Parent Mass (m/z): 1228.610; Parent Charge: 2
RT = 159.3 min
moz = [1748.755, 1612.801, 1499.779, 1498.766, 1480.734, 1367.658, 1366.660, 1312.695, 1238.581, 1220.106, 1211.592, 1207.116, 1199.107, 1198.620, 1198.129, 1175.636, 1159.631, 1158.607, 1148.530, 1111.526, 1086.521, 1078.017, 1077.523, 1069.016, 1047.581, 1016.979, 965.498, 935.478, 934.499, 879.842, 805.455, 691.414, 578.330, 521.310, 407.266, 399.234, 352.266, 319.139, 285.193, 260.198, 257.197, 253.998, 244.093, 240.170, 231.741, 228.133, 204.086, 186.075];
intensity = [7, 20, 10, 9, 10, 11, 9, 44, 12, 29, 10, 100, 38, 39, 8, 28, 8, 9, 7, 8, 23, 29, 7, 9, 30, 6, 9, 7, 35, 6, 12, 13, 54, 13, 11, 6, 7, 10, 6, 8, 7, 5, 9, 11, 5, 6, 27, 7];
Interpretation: [Carbamyl]-KINESTQNWHQLENIGNFIK [90%]
Modified residues: carbamylation on the N-terminus
Calculated mass: 2455.2244 Da
Share of listed intensity explained: 55%
Bond coverage: 14 of 19
From protein: Calponin-1 (CNN1, P51911)
Ions assigned:
* 228.133 = IN internal
* 244.093 = NE internal
* 257.197 = a2
* 260.198 = y2
* 285.193 = b2
* 319.139 = GNF internal
* 399.234 = b3
* 407.266 = y3
* 521.310 = y4
* 578.330 = y5
* 691.414 = y6
* 805.455 = y7
* 934.499 = y8
* 1016.979 = b17-NH3++
* 1047.581 = y9
* 1077.523 = y18-H2O++
* 1078.017 = y18-NH3++
* 1086.521 = y18++
* 1158.607 = y10-NH3
* 1175.636 = y10
* 1220.106 = p-NH3++
* 1312.695 = y11
* 1498.766 = y12
* 1499.779 = y12 13C
* 1612.801 = y13

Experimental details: The sample material stems from Homo sapiens. The sample was digested using trypsin. Fragmentation by HCD.